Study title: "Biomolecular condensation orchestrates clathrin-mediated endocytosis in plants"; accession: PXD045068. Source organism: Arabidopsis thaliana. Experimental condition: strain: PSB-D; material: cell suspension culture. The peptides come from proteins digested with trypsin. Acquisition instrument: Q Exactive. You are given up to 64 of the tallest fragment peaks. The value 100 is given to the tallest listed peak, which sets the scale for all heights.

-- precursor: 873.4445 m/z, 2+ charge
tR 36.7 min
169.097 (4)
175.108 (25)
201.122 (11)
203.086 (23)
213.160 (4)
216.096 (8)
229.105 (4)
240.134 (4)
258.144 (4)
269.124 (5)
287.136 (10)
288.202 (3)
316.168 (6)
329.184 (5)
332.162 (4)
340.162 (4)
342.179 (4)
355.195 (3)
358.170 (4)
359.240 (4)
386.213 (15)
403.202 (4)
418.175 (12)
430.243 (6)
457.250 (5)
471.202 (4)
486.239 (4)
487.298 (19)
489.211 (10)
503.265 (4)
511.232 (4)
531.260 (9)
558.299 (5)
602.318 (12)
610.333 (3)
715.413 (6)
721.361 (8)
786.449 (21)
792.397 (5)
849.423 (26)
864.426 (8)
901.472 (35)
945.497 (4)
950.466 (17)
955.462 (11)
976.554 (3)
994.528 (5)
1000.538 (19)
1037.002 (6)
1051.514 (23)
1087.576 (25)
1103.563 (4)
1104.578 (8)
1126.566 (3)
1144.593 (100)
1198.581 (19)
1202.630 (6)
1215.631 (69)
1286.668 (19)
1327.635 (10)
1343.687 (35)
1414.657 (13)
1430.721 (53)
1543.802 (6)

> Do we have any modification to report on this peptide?
No, none.

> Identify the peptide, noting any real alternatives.
AMISGAAGSVDALDQAIR, 99%

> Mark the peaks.
201.122 (IS internal) | 203.086 (b(2)) | 216.096 (SGA internal) | 240.134 (ISG-H2O internal) | 258.144 (ISG internal) | 287.136 (SGAA internal) | 288.202 (y(2)) | 316.168 (b(3)) | 329.184 (ISGA internal) | 359.240 (y(3)) | 403.202 (b(4)) | 487.298 (y(4)) | 503.265 (a(6)) | 531.260 (b(6)) | 602.318 (y(5)) | 715.413 (y(6)) | 786.449 (y(7)) | 901.472 (y(8)) | 1000.538 (y(9)) | 1087.576 (y(10)) | 1126.566 (b(13)-H2O) | 1144.593 (y(11)) | 1215.631 (y(12)) | 1286.668 (y(13)) | 1343.687 (y(14)) | 1430.721 (y(15)) | 1543.802 (y(16))
Likely also present: MSLSEFTTGAYTAPGGR, charge 2, m/z 873.41; its peaks: 332.162 (b(3)) | 386.213 (y(4)) | 457.250 (y(5)) | 558.299 (y(6)) | 721.361 (y(7)) | 792.397 (y(8)) | 849.423 (y(9)) | 950.466 (y(10)) | 1051.514 (y(11)) | 1198.581 (y(12)) | 1414.657 (y(14))